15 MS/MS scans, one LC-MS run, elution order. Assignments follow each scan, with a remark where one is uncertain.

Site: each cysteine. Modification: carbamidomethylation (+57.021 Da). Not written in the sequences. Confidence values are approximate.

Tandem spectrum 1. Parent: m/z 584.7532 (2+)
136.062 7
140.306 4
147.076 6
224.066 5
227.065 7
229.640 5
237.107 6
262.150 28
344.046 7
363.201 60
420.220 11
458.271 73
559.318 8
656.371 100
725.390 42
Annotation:
y2 +SR 262.150
y4 +PV 458.271
y5 +T 559.318
y6 +P 656.371
y7-H3PO4 725.390
y7-H3PO4++ 363.201
y8-H3PO4++ 420.220
a2 147.076
Matches: {"SSGNS(ph)PTPVSR": "confident, 98%"}
Modifications: phosphorylation on S5 | Monoisotopic mass: 1167.4921 Da | Protein: BAG family molecular chaperone regulator 4 (BAG4, O95429) | Position in protein: 175-185 | Residues the ladder does not order: S1-S5, P8-V9, S10-R11

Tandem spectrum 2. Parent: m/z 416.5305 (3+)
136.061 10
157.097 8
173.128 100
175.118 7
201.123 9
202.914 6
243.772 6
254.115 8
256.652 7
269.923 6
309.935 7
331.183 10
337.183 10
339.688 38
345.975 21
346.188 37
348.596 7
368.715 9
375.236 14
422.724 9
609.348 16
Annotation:
y1 +R 175.118
y3 +TV 375.236
y4++ +H 256.652
y5 +P 609.348
b2 +SL 201.123
y6-H3PO4++ 339.688
a2 173.128
Matches: {"SLSPSS(ph)PHTVR": "leaning, 70%", "SLS(ph)PSSPHTVR": "doubtful, 25%", "SLSPS(ph)SPHTVR": "doubtful, 5%"}
These differ only in where the modification sits.
Protein: Mucin-5B (MUC5B, Q9HC84)

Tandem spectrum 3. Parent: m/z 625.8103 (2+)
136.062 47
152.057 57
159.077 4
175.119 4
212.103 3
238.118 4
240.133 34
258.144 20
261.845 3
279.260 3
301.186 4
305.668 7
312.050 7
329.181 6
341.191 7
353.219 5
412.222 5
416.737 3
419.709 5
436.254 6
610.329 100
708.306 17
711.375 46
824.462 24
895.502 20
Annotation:
y1 +R 175.119
y6 708.306
b2 +AS 159.077
b3 +V 258.144
b4 +A 329.181
y3-H3PO4 341.191
y6-H3PO4 610.329
y6-H3PO4++ 305.668
y7-H3PO4 711.375
y8-H3PO4 824.462
y9-H3PO4 895.502
b3-H2O 240.133
a4 301.186
Matches: {"ASVALTPTAPS(ph)R": "fairly confident, 90%", "ASVALTPT(ph)APSR": "doubtful, 5%"}
These differ only in where the modification sits.
Modifications: phosphorylation on S11 | Monoisotopic mass: 1249.6068 Da | Protein: Protein ITPRID2 (ITPRID2, P28290) | Position in protein: 1151-1162 | Residues the ladder does not order: A1-S2, L5-T6, P7-S11

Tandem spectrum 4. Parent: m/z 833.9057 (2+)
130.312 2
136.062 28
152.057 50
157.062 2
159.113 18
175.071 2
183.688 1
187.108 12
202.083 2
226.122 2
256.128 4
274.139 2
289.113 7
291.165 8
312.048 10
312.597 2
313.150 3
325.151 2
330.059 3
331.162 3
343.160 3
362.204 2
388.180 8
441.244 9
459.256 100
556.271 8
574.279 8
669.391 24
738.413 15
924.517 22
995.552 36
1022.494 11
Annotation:
y3 +GSK 291.165
y4 +A 362.204
y5 +P 459.256
y7 +PI 669.391
y10 +SVS(ph) 1022.494
b2 +SV 187.108
b3 +S 274.139
b6 +SNV 574.279
y5-H2O 441.244
y8-H3PO4 738.413
y10-H3PO4 924.517
y11-H3PO4 995.552
b3-H2O 256.128
b4-H2O 343.160
b6-H2O 556.271
a2 159.113
int(SS-H2O) 157.062
int(SS) 175.071
int(SN) 202.083
int(SSN) 289.113
int(PAGS) 313.150
int(VSSN) 388.180
Matches: {"SVSSNVASVS(ph)PIPAGSK": "fairly confident, 95%"}
Modifications: phosphorylation on S10 | Monoisotopic mass: 1665.7975 Da | Protein: Cytoplasmic dynein 1 light intermediate chain 1 (DYNC1LI1, Q9Y6G9) | Position in protein: 412-428 | Residues the ladder does not order: S1-V2, S4-V6, S8-S10, P11-I12, G15-K17

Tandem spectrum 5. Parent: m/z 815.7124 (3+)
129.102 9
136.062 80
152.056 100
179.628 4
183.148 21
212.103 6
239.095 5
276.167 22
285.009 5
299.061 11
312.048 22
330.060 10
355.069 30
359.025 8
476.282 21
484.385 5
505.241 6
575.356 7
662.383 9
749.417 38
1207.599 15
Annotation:
y2 +TR 276.167
y4 +TV 476.282
y5 +V 575.356
y6 +S 662.383
y7 +S 749.417
y13-H3PO4 1207.599
b3-H2O 212.103
Matches: {"ASASGSGAQVGGPISSGS(ph)SASSVTVTR": "doubtful, 20%", "ASASGSGAQVGGPISSGSS(ph)ASSVTVTR": "doubtful, 15%", "ASASGSGAQVGGPISS(ph)GSSASSVTVTR": "doubtful, 10%", "ASASGSGAQVGGPIS(ph)SGSSASSVTVTR": "doubtful, 10%"}
These differ only in where the modification sits.

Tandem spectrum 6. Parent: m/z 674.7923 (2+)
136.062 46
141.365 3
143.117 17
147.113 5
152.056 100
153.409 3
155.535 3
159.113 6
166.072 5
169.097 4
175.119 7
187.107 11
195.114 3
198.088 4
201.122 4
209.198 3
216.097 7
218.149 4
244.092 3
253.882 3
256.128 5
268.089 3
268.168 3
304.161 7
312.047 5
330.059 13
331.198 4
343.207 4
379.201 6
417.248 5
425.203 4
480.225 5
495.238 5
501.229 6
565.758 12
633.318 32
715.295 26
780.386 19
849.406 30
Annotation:
y1 +R 175.119
y2 +E 304.161
y3 +I 417.248
y5 +SE 633.318
y6 +F 780.386
b2 +VS 187.107
y7-H3PO4 849.406
y7-H3PO4++ 425.203
b2-H2O 169.097
b3-H2O 256.128
a2 159.113
Matches: {"VSSQS(ph)FSEIER": "fairly confident, 90%", "VSS(ph)QSFSEIER": "doubtful, 5%"}
These differ only in where the modification sits.
Modifications: phosphorylation on S5 | Monoisotopic mass: 1347.5708 Da | Protein: ADP-ribosylation factor GTPase-activating protein 2 (ARFGAP2, Q8N6H7) | Position in protein: 236-246 | Residues the ladder does not order: V1-S2, S3-S5, S7-E8

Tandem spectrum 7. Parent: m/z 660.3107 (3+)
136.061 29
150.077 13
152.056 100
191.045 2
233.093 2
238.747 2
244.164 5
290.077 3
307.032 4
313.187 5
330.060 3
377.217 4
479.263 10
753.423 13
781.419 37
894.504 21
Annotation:
y2 +PK 244.164
b7 781.419
b8 +L 894.504
y3-H3PO4 313.187
a7 753.423
Matches: {"SERPPTILMTEEPSS(ph)PK": "leaning, 80%", "SERPPTILMTEEPS(ph)SPK": "doubtful, 5%"}
These differ only in where the modification sits.
Protein: F-actin-uncapping protein LRRC16A (CARMIL1, Q5VZK9) | Position in protein: 1080-1096

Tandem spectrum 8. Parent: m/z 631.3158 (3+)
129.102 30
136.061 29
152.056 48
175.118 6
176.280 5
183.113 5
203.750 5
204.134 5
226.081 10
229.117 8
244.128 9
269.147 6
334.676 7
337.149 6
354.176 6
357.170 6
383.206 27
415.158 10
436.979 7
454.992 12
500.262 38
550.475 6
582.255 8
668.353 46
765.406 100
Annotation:
y1 +R 175.118
y4 +PPM 500.262
y6 +PA 668.353
y6++ 334.676
y7 +P 765.406
y7++ 383.206
b4 415.158
b2-H2O 226.081
int(LD) 229.117
int(DK) 244.128
Matches: {"(ac)-SNNGLDIQDKPPAPPMR": "fairly confident, 90%"}
Modifications: acetylation on the N-terminus | Monoisotopic mass: 1890.9258 Da | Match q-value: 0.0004 | Protein: Serine/threonine-protein kinase PAK 1 (PAK1, Q13153) | Position in protein: 2-18 | Residues the ladder does not order: S1-G4, L5-K10, P12-A13, P14-M16

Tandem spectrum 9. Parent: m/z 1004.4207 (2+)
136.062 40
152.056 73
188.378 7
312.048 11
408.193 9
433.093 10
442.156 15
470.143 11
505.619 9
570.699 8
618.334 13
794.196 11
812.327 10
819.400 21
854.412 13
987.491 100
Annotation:
y3 +TCK 408.193
y5 +PL 618.334
y8 +SGG 819.400
y10 +PA 987.491
y18-H3PO4++ 854.412
int(PDGGD) 442.156
Matches: {"SDPDGGDS(ph)PLPASGGPLTCK": "fairly confident, 85%"}
Modifications: phosphorylation on S8 | Monoisotopic mass: 2006.8293 Da | Protein: Zinc finger protein 687 (ZNF687, Q8N1G0) | Position in protein: 1184-1203 | Residues the ladder does not order: S1-L10, P11-A12, S13-G15, P16-L17, T18-K20

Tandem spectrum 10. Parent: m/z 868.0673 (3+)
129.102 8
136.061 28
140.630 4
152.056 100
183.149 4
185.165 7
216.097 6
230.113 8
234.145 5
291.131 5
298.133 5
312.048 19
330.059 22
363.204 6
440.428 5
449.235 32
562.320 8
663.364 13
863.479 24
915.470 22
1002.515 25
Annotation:
y2 +SK 234.145
y4 +SQ 449.235
y5 +L 562.320
y6 +T 663.364
y8 +SL 863.479
y1-H2O 129.102
a2 185.165
Matches: {"VLS(ph)RNSADDEELTNDSLTLSQSK": "doubtful, 20%", "VLSRNS(ph)ADDEELTNDSLTLSQSK": "doubtful, 20%", "VLSRNSADDEELT(ph)NDSLTLSQSK": "doubtful, 15%"}
These differ only in where the modification sits.

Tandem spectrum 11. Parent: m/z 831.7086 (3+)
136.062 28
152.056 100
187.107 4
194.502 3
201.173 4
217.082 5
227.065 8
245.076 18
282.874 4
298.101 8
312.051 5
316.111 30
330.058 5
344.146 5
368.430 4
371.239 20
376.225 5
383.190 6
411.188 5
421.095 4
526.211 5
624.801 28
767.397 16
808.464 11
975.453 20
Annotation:
y3 +PVR 371.239
y19++ 975.453
b2 +ED 245.076
b3 +A 316.111
y8-H3PO4 808.464
b2-H2O 227.065
b3-H2O 298.101
b4-H2O 411.188
b5-H2O 526.211
a2 217.082
int(LDD) 344.146
Matches: {"EDALDDSVSSSSVHASPLASS(ph)PVR": "tentative, 40%", "EDALDDSVSSSSVHASPLAS(ph)SPVR": "doubtful, 10%", "EDALDDSVSSSSVHAS(ph)PLASSPVR": "doubtful, 5%"}
These differ only in where the modification sits.

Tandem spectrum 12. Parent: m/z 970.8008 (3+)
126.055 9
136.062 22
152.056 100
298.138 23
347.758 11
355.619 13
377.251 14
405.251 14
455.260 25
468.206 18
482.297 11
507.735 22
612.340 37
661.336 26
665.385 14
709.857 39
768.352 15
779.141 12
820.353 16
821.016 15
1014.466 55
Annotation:
y5 455.260
y8 +PTS(ph) 820.353
y10 +PP 1014.466
y10++ 507.735
y13++ +PPL 661.336
y14++ +P 709.857
y13-H3PO4++ 612.340
int(APE) 298.138
int(PPPL) 405.251
int(PPSAD) 468.206
Matches: {"ATAPEAPSPPSADVNSPPPLPPPTS(ph)PGGPK": "tentative, 55%", "ATAPEAPSPPSADVNSPPPLPPPT(ph)SPGGPK": "doubtful, 5%"}
These differ only in where the modification sits.

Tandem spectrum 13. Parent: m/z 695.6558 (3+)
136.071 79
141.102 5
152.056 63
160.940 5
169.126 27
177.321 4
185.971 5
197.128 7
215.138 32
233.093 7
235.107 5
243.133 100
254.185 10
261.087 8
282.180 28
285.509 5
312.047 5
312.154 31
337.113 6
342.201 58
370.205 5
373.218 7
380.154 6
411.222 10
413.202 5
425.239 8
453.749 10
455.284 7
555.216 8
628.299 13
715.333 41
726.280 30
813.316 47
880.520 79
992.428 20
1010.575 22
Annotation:
y5 555.216
y7 +GN 726.280
y8 +S 813.316
b2 +IE 243.133
b3 +V 342.201
b4 +L 455.284
y4-H3PO4 370.205
y7-H3PO4 628.299
y8-H3PO4 715.333
a2 215.138
int(PV) 197.128
int(PVD) 312.154
int(PVDT) 413.202
int(LPVD) 425.239
Matches: {"IEVLPVDTGAGGYSGNSGS(ph)PK": "fairly confident, 85%", "IEVLPVDTGAGGYSGNS(ph)GSPK": "doubtful, 5%"}
These differ only in where the modification sits.
Modifications: phosphorylation on S19 | Monoisotopic mass: 2083.9463 Da | Protein: USP6 N-terminal-like protein (USP6NL, Q92738) | Position in protein: 698-718 | Residues the ladder does not order: I1-E2, P5-Y13, G15-N16, S17-K21

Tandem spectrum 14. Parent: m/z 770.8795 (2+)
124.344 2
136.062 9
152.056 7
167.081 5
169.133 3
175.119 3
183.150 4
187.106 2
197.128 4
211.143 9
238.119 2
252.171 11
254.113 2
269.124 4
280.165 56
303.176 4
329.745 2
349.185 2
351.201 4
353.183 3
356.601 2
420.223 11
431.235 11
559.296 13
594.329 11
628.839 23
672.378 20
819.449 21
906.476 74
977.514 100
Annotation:
y1 +R 175.119
y2 +Q 303.176
y3 +Q 431.235
y4 +Q 559.296
y5 +L 672.378
y6 +F 819.449
y7 +S 906.476
y8 +A 977.514
y10++ +PL 594.329
b2 +VS 187.106
y11-H3PO4++ 628.839
b4-H3PO4 353.183
int(PL-CO) 183.150
int(PL) 211.143
Matches: {"VSS(ph)PLASFLQQQR": "confident, 99%"}
Modifications: phosphorylation on S3 | Monoisotopic mass: 1539.7447 Da | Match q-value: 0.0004 | Protein: Exophilin-5 (EXPH5, Q8NEV8) | Position in protein: 1766-1778 | Residues the ladder does not order: V1-S2, P4-L5

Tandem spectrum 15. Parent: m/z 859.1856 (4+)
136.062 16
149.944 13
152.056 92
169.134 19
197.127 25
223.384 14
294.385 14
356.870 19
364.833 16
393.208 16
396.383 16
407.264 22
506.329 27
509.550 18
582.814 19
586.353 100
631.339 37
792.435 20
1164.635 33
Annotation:
y5 586.353
y11++ 582.814
y12++ +P 631.339
b2 +VP 197.127
b5 +PVL 506.329
y7-NH3++ 393.208
a2 169.134
int(PPVL) 407.264
Matches: {"VPPVLPAPLT(ph)PHGTS(ph)PVGPPTPPPAPTDPQLTK": "doubtful, 25%", "VPPVLPAPLTPHGTS(ph)PVGPPT(ph)PPPAPTDPQLTK": "doubtful, 15%", "VPPVLPAPLT(ph)PHGTSPVGPPT(ph)PPPAPTDPQLTK": "doubtful, 10%", "VPPVLPAPLTPHGT(ph)S(ph)PVGPPTPPPAPTDPQLTK": "doubtful, 5%"}
These differ only in where the modification sits.

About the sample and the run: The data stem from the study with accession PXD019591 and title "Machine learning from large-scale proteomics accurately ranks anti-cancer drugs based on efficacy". Organism(s): Homo sapiens. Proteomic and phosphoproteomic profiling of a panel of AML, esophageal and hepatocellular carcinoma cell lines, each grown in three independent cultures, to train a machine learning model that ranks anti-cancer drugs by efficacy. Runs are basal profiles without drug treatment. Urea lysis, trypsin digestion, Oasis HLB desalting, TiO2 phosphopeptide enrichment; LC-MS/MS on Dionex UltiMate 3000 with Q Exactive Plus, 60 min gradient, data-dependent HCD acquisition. Digestion of the proteins employed trypsin. The instrument was Q Exactive Plus.